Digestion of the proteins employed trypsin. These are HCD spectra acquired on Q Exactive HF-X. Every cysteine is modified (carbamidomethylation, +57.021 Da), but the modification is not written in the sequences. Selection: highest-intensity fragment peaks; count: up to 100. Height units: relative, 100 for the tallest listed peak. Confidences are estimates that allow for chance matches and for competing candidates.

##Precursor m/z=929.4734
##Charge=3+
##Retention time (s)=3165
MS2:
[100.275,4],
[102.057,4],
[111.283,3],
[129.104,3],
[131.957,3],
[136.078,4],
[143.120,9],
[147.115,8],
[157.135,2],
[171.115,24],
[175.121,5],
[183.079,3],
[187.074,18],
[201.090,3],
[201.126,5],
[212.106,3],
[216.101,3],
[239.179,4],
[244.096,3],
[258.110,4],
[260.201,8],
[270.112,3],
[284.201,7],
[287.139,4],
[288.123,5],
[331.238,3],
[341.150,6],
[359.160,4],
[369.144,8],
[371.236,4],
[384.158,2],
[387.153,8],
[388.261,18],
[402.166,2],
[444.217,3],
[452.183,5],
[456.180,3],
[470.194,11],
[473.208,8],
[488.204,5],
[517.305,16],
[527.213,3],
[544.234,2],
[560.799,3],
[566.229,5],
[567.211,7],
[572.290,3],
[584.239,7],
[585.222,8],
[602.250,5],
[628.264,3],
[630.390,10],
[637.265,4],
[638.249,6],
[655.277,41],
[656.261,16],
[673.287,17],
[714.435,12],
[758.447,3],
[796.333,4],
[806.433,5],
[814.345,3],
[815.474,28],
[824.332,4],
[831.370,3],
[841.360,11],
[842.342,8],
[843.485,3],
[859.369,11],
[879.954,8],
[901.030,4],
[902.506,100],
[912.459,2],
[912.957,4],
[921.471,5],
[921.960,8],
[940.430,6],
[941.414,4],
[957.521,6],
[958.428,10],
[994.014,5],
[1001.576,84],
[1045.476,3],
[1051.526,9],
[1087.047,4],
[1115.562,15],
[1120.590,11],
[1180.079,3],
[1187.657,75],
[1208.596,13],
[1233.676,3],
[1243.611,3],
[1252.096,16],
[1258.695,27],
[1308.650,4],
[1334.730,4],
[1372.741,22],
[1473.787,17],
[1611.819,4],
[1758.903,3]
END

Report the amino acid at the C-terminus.
Arginine [R].

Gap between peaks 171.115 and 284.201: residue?
A gap of 113.086 fits leucine or isoleucine (L/I), residue mass 113.084.

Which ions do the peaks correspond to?
102.057 (imm(E)) | 136.078 (imm(Y)) | 143.120 (a2) | 171.115 (b2) | 175.121 (y1) | 284.201 (b3) | 371.236 (b4) | 560.799 (y9 2+) | 714.435 (y6) | 843.485 (y7) | 879.954 (y15 2+) | 957.521 (y8) | 994.014 (y17 2+) | 1051.526 (y18 2+) | 1087.047 (y19 2+) | 1115.562 (y20 2+) | 1120.590 (y9) | 1180.079 (y21 2+) | 1208.596 (y22 2+) | 1233.676 (y10) | 1308.650 (y24 2+) | 1334.730 (y11) | 1758.903 (y15)

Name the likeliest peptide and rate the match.
VALSGEGADEVFGGYTIYNEPNSLKR
ID confidence: 99%
Likely also present: EAGETNAWVSGQIEGALK (2+), giving 147.115 (y1) | 201.090 (b2) | 258.110 (b3) | 260.201 (y2) | 331.238 (y3) | 388.261 (y4) | 488.204 (b5) | 517.305 (y5) | 602.250 (b6) | 630.390 (y6) | 673.287 (b7) | 758.447 (y7) | 815.474 (y8) | 859.369 (b8) | 902.506 (y9) | 1001.576 (y10) | 1045.476 (b10) | 1187.657 (y11) | 1258.695 (y12) | 1372.741 (y13) | 1473.787 (y14)